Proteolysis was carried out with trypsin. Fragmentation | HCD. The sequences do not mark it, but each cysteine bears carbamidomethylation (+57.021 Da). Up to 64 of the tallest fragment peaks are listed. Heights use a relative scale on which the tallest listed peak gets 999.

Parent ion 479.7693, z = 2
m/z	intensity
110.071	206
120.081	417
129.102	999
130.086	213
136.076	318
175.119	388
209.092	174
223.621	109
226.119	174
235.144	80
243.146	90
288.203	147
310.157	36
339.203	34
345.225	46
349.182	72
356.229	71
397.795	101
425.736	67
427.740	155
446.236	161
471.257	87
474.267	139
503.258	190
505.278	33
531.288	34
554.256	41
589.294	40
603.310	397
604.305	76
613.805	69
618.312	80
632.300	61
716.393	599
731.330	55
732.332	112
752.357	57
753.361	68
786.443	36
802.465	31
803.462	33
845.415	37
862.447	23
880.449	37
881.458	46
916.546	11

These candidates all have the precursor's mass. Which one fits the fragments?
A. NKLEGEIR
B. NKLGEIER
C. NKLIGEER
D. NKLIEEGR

It is A, NKLEGEIR. Matched b and y fragment ions: 7 for A, 5 for B, 5 for C and 5 for D.

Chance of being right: 0.99
Marked peaks: {"y6": 716.393, "y5": 603.310, "y1": 175.119, "b2-NH3": 226.119, "y2": 288.203, "y4": 474.267, "b2": 243.146, "p-NH3++": 471.257, "b3": 356.229, "b3-NH3": 339.203}